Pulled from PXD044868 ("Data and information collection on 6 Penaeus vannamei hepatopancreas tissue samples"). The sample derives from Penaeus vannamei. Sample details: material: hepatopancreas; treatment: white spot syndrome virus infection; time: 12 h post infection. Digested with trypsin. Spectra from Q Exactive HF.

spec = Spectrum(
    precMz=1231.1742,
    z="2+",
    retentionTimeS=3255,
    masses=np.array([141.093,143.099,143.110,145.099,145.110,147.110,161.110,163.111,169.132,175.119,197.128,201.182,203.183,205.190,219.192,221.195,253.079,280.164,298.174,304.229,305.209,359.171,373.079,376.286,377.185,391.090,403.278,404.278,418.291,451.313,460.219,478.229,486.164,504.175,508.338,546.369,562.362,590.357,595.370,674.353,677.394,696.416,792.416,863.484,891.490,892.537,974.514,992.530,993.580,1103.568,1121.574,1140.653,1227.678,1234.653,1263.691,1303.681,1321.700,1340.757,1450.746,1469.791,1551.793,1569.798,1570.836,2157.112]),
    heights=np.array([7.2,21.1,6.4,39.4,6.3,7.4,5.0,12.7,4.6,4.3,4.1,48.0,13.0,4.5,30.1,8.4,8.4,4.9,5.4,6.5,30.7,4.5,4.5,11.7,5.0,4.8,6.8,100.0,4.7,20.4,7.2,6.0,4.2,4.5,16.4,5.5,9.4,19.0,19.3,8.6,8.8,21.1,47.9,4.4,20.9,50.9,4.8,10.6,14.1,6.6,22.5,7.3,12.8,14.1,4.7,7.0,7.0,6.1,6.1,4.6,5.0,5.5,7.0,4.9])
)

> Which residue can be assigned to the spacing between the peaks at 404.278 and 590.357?
The residue mass of tryptophan (W) is 186.079, which matches the gap of 186.079.

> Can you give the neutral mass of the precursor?
2460.334 Da, found by subtracting 1.00728 from the m/z and multiplying the difference by 2.

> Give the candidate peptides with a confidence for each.
(itraq8)-VWSDVTELSFTPVTSGK(itraq8) (almost certain, 99%)

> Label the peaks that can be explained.
internal-PV-CO = 169.13 | internal-PV = 197.13 | internal-TPV-H2O = 280.16 | internal-TPV = 298.17 | intact tag = 305.21 | a1+ = 376.29 | b1+ = 404.28 | y1+ = 451.31 | y2+ = 508.34 | a2+ = 562.36 | b2+ = 590.36 | y3+ = 595.37 | b3+ = 677.39 | y4+ = 696.42 | b4+ = 792.42 | a5+ = 863.48 | b5+ = 891.49 | y6+ = 892.54 | b6-H2O+ = 974.51 | b6+ = 992.53 | y7+ = 993.58 | b7-H2O+ = 1103.57 | b7+ = 1121.57 | y8+ = 1140.65 | y9+ = 1227.68 | b8+ = 1234.65 | b9-H2O+ = 1303.68 | b9+ = 1321.70 | y10+ = 1340.76 | b10-H2O+ = 1450.75 | y11+ = 1469.79 | b11-H2O+ = 1551.79 | b11+ = 1569.80 | y12+ = 1570.84